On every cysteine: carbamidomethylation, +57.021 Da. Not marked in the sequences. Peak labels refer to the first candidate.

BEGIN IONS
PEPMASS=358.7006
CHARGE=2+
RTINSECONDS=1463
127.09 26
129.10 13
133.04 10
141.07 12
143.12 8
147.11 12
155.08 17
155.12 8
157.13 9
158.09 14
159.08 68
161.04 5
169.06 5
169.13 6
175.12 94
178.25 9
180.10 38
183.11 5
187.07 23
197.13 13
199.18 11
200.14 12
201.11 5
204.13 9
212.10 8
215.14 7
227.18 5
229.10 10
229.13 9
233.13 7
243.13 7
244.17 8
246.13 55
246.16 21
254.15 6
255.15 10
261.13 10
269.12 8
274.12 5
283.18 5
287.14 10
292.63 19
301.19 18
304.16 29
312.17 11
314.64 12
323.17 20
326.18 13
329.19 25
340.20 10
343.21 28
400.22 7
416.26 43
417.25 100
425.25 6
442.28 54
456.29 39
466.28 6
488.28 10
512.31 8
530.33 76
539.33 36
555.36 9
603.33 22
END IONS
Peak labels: y(1)-H2O (129.10) | y(1) (147.11) | a(2) (159.08) | b(2)-H2O (169.06) | b(2) (187.07) | y(2) (204.13) | y(6)++ (301.19) | y(4)-NH3 (400.22) | y(4) (417.25) | y(5) (530.33)
Likeliest peptide: DALVNGK 95%
Modifications: none; Chemical formula: C30H53N9O11; Calculated mass: 715.3865 Da; Mass error: +0.3 ppm; Matched intensity: 27%; Cleavages seen: 5 of 6; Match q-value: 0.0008; Neutral mass: 715.387 Da; Residues the ladder does not order: V4-N5

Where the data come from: The sample was prepared from Moorella thermoacetica ATCC 39073. Experimental condition: strain: ATCC 39073. The digest was prepared with trypsin. How were the spectra acquired? On Orbitrap Fusion Lumos, using HCD.